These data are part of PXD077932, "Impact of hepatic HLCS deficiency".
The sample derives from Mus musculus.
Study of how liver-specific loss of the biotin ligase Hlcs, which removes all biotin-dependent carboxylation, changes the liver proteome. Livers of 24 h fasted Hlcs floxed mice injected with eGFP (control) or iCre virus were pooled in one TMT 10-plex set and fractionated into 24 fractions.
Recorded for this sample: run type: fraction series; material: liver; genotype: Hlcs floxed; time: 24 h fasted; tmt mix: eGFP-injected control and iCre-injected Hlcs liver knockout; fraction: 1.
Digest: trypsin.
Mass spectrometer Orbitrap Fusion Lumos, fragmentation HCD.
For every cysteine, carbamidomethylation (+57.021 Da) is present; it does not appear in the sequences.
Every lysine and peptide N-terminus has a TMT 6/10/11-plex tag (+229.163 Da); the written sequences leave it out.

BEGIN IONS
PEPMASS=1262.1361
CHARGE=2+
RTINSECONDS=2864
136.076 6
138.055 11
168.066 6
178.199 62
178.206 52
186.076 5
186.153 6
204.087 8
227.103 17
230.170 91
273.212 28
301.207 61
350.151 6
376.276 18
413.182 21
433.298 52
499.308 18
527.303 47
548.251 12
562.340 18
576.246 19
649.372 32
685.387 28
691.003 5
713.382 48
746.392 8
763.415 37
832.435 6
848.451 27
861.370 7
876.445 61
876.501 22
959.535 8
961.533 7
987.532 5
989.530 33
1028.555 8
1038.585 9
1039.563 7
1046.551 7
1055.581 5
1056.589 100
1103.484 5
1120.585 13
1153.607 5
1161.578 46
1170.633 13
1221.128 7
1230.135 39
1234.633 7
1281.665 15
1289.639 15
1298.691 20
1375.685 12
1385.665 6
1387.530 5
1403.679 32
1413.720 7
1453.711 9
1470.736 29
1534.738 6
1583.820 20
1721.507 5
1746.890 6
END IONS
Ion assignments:
376.276	y1
433.298	y2
562.340	y3
649.372	y4
763.415	y5
876.501	y6
1120.585	y8
1234.633	y9
1534.738	y12
301.207	b1
527.303	b3
713.382	b4
876.445	b5
989.530	b6
1046.551	b7
1161.578	b8
1289.639	b9
1403.679	b10
746.392	y5-NH3
959.535	y7-CH4SO
1056.589	y8-CH4SO
1170.633	y9-CH4SO
1298.691	y10-CH4SO
1413.720	y11-CH4SO
1470.736	y12-CH4SO
1583.820	y13-CH4SO
1746.890	y14-CH4SO
1385.665	b10-H2O
273.212	a1
499.308	a3
685.387	a4
848.451	a5
961.533	a6
1375.685	a10
1230.135	precursor-CH4SO++
227.103	internal PE
350.151	internal WY
413.182	internal PEW
576.246	internal PEWY
136.076	Y immonium
230.170	tag ion
Peptide: APEWYIGDQNPM(ox)LNSEGK (confident)
Mods: oxidation on M12
Elemental formula: C106[13C]8H173N25[15N]2O35S
Theoretical neutral mass: 2522.2517 Da
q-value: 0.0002
Species: Mus musculus
Residues whose order the peaks leave open: P2-E3, P11-M12